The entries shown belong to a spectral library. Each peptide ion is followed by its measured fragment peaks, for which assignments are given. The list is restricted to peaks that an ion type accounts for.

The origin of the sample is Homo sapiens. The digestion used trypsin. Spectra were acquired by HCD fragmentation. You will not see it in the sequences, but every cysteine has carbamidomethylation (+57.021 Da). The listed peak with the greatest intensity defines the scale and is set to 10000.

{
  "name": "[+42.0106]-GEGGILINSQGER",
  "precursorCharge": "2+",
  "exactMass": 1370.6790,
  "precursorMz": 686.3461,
  "mz_array": [100.040,101.071,102.055,158.092,175.119,200.139,211.071,228.134,229.082,244.092,268.092,286.103,325.114,343.124,361.182,428.214,456.207,576.271,673.284,690.313,803.397,899.455,916.486],
  "intensity_array": [373,721,1757,705,2400,759,674,358,2328,346,384,6924,366,10000,1031,1011,2654,922,666,4009,3630,732,6362],
  "annotation": ["b1","imm Q","imm E","y1-NH3","y1","internal IN-CO","b2-H2O","internal IN","b2","internal EGG","b3-H2O","b3","b4-H2O","b4","y3","a5","b5","y5","y6-NH3","y6","y7","y8-NH3","y8"]
}
Assignment confidence: 0.99

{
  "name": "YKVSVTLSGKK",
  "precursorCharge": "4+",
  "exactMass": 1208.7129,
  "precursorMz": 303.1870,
  "mz_array": [129.103,130.087,136.076,147.113,159.113,173.129,186.124,187.110,187.145,201.125,210.135,215.140,266.677,273.157,275.140,275.209,292.167,308.196,315.203,317.202,332.231,373.226,374.209,391.236,401.250,414.274,419.263,460.258,478.269,514.334,515.326,532.347,633.395],
  "intensity_array": [6597,526,4624,898,1411,409,1436,577,6787,410,468,1031,410,861,627,533,934,595,435,1166,1138,370,242,591,699,403,10000,382,979,277,401,2671,1693],
  "annotation": ["y1-H2O","y1-NH3","imm Y","y1","internal VS-CO","internal VT-CO","internal GK","internal VS","internal TL-CO","internal VT","y4^2","internal TL","y5^2","internal SGK","b2-NH3","y2","b2","y6-H2O^2","y3-NH3","y6^2","y3","b3-H2O","b3-NH3","b3","y4-H2O","internal KVSV","y4","b4-H2O","b4","y5-H2O","y5-NH3","y5","y6"]
}
Assignment confidence: 0.99

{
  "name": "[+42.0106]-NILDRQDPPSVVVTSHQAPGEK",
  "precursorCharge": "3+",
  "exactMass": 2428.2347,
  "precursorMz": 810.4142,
  "mz_array": [147.113,242.150,252.134,264.133,270.144,282.145,284.125,383.228,383.695,427.213,430.229,449.222,477.735,497.749,501.266,527.269,576.805,580.789,589.795,630.323,766.385,766.906,804.414,853.418,897.439,954.462,964.993,994.503,1000.509,1001.011,1053.533,1080.544,1142.070,1152.604,1160.563,1178.576,1277.641,1338.693,1376.703],
  "intensity_array": [1333,3201,1232,645,1650,509,489,516,1276,674,4253,605,1628,2079,1981,1381,1371,2415,1294,2964,1252,3110,1159,2080,10000,6006,1276,1323,1002,1930,4954,973,1133,2446,1504,1322,2971,820,1261],
  "annotation": ["y1","a2","b2-H2O","internal PPS-H2O","b2","internal PPS","internal PGE","b3","y7^2","y8^2","y4","b7^2","y9^2","b8^2","y5","y10^2","y11^2","b10-H2O^2","b10^2","b11-H2O^2","y7","y15^2","parent-H2O^3","y8","b7","y9","b17^2","b8","b18^2","b18^2 M+1","y10","y20^2","b21^2","y11","b10-H2O","b10","b11","y13","b12"]
}
Assignment confidence: 0.99

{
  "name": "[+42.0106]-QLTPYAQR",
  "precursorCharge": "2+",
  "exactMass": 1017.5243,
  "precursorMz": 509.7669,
  "mz_array": [136.075,143.081,158.092,171.076,175.119,187.144,215.140,256.165,261.124,266.150,267.133,284.160,303.179,317.669,357.190,357.216,367.199,368.194,374.215,385.206,500.763,537.277,617.303,634.330,735.378,848.458],
  "intensity_array": [351,1191,164,226,708,218,171,2078,168,457,1010,1099,207,2239,157,170,284,196,880,313,1984,1316,427,10000,4968,849],
  "annotation": ["imm Y","a1","y1-NH3","b1","y1","internal LT-CO","internal LT","a2","internal PY","b2-H2O","b2-NH3","b2","y2","y5^2","y3-NH3","a3","b3-H2O","y6^2","y3","b3","parent-H2O^2","y4","y5-NH3","y5","y6","y7"]
}
Assignment confidence: 0.99